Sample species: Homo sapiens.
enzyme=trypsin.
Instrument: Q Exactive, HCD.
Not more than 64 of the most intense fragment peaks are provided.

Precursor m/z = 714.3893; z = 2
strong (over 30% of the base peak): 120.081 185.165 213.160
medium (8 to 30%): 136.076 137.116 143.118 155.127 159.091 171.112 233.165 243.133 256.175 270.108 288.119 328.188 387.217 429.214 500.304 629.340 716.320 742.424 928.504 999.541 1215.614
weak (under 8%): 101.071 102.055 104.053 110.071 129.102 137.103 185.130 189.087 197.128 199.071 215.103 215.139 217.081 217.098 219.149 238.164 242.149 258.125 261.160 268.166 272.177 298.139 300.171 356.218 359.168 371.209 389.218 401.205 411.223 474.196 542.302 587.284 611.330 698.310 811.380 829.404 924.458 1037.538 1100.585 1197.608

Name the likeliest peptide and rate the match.
- LVDTAWLEIMTK[+8.0142] (very strong, 99%)

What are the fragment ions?
102.055 (immonium E), 104.053 (immonium M), 137.116 (y1-H2O), 155.127 (y1), 159.091 (immonium W), 185.165 (a2), 189.087 (int DT-CO), 199.071 (int DT-H2O), 213.160 (b2), 215.103 (int VD), 215.139 (int LE-CO), 217.081 (int DT), 238.164 (y2-H2O), 243.133 (int LE), 256.175 (y2), 258.125 (int AW), 270.108 (int DTA-H2O), 272.177 (int WL-CO), 288.119 (int DTA), 300.171 (int WL), 328.188 (b3), 356.218 (int LEI), 371.209 (int AWL), 387.217 (y3), 411.223 (b4-H2O), 429.214 (int WLE), 474.196 (int DTAW), 611.330 (y5-H2O), 629.340 (y5), 742.424 (y6), 928.504 (y7), 999.541 (y8), 1100.585 (y9), 1197.608 (y10-H2O), 1215.614 (y10)

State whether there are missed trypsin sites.
None.

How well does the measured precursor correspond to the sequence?
m/z calculated: 714.3883. Resulting error: +1.3 ppm.

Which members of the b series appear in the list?
b2 and b3.

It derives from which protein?
Tyrosine-protein kinase BAZ1B (BAZ1B, Q9UIG0), residues 102 to 113.